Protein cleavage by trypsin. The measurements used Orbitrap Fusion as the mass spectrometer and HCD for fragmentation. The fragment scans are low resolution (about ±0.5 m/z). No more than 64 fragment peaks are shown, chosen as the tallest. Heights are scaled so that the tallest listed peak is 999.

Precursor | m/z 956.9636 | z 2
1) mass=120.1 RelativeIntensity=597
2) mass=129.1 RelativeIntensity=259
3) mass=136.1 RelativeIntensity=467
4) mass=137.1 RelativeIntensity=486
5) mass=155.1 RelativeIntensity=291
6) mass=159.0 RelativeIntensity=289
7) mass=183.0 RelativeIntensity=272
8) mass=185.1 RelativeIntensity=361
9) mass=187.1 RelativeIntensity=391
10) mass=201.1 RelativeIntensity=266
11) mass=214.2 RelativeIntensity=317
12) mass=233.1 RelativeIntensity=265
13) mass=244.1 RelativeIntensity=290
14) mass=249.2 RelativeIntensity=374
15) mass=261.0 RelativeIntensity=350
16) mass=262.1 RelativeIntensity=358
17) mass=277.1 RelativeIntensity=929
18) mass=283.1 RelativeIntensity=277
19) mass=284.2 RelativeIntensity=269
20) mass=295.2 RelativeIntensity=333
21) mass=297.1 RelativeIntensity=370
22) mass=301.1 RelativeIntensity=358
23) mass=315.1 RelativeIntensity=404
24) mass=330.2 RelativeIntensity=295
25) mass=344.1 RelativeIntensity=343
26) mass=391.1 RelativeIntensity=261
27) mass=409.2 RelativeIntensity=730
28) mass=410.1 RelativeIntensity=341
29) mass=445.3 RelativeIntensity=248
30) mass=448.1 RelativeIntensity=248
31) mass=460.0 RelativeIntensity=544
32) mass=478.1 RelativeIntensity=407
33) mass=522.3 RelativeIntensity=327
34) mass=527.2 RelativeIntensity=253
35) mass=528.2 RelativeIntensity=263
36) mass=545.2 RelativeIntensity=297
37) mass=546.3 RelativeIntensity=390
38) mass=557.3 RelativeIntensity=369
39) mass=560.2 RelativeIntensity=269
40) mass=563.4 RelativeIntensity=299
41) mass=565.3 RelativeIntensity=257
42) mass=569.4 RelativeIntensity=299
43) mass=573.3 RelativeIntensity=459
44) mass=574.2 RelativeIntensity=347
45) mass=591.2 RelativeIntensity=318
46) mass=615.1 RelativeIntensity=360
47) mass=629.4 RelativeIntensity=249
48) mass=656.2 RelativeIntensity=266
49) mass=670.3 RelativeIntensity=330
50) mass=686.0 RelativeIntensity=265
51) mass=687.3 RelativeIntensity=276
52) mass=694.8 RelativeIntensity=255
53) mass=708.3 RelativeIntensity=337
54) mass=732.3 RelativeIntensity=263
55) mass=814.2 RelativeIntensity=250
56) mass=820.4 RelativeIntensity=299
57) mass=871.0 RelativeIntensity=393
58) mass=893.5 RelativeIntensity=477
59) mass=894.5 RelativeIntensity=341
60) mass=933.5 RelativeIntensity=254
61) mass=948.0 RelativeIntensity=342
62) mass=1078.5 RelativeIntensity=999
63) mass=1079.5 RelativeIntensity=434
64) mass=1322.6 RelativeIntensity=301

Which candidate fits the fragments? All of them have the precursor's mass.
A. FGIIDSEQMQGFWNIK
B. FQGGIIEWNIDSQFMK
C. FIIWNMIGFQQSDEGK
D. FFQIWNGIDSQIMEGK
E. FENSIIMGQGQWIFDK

Selected: E, FENSIIMGQGQWIFDK. Matched b and y fragment ions: 2 for A, 0 for B, 3 for C, 2 for D and 11 for E.

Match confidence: 0.99
Fragment ions: y2 262.1, y3 409.2, y4 522.3, y5 708.3, y7 893.5, y9 1078.5, y11 1322.6, b2 277.1, b3 391.1, b4 478.1, b5 591.2, y1-H2O 129.1, y2-H2O 244.1, b4-H2O 460.0, b5-H2O 573.3, b6-NH3 687.3, a2 249.2, precursor-H2O²⁺ 948.0, imm(W) 159.0, y7 iso1 894.5, y9 iso1 1079.5